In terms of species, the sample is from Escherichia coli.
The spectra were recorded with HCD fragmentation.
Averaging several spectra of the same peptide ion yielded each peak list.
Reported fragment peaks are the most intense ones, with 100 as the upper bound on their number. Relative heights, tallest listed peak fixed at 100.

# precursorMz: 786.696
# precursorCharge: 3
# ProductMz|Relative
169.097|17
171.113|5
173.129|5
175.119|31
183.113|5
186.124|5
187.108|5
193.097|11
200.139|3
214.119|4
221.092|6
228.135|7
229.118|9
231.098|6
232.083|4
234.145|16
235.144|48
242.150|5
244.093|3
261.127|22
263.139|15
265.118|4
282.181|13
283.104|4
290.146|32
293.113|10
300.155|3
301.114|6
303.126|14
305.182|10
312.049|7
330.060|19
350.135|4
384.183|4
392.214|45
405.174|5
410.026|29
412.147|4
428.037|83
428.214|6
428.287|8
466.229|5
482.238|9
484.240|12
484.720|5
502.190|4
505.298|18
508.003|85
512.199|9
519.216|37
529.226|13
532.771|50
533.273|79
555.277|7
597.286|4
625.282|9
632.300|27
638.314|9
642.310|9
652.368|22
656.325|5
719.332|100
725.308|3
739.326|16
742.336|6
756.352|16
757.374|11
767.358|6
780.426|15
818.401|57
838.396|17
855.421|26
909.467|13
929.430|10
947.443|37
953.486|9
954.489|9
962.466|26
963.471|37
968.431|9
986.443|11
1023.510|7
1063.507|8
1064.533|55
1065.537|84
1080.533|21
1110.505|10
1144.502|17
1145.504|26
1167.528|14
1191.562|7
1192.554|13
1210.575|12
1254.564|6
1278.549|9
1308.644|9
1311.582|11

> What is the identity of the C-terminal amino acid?
Arginine, symbol R.

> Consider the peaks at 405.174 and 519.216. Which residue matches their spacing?
Difference 114.042, in line with asparagine (N) (residue mass 114.043).

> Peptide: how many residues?
Its length is 22 residues.

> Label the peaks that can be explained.
175.12 = y1 +R, 290.15 = y2 +D, 405.17 = y3 +D, 519.22 = y4 +N, 632.30 = y5 +I, 719.33 = y6 +S, 818.40 = y7 +V, 947.44 = y8 +E, 1110.51 = y9 +Y, 1167.53 = y10 +G, 1254.56 = y11 +S, 1311.58 = y12 +G, 263.14 = b2 +YV, 1191.56 = b12, 502.19 = y4-NH3, 929.43 = y8-H2O, 235.14 = a2, 282.18 = internal PAL, 350.14 = internal GYE, 484.24 = internal PALSD, 555.28 = internal PALSDA

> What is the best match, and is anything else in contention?
YVPALSDATEGSGYEVSINDDR, probability 0.99

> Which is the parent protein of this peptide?
Iron-sulfur cluster assembly protein SufD (sufD, P77689), residues 93 to 114.

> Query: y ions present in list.
y1, y2, y3, y4, y5, y6, y7, y8, y9, y10, y11 and y12.